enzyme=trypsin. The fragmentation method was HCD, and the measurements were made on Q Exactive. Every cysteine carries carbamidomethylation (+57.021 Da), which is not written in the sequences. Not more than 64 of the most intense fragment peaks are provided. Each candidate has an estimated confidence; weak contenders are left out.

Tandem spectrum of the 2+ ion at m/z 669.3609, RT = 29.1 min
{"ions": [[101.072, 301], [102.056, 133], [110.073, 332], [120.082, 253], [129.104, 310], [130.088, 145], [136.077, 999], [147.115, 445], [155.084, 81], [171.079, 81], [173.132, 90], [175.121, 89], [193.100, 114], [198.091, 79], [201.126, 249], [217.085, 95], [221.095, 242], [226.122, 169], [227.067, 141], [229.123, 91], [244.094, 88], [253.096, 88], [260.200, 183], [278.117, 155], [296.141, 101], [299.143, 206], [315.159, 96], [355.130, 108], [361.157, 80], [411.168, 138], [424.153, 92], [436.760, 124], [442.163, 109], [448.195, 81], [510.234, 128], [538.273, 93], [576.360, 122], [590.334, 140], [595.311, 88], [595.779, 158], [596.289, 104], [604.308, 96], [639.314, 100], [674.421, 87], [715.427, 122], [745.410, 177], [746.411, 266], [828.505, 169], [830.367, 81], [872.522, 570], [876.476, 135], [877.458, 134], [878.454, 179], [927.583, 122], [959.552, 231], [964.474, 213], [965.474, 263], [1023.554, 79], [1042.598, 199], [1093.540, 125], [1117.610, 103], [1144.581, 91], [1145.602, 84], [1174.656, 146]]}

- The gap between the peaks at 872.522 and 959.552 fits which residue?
  The gap comes to 87.030. The residue that fits is serine (S), residue mass 87.032.

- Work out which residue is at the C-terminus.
  K (lysine).

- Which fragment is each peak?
  * 147.115 = y1
* 260.200 = y2
* 674.421 = y6
* 872.522 = y8
* 436.760 = y8++
* 959.552 = y9
* 1117.610 = y11
* 1174.656 = y12
* 221.095 = b2
* 278.117 = b3
* 129.104 = y1-H2O
* 130.088 = y1-NH3
* 1042.598 = y10-H2O
* 361.157 = b4-H2O
* 193.100 = a2
* 102.056 = Imm-E
* 136.077 = Imm-Y

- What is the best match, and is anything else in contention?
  {"YGGTSPTAETILK": "99%"}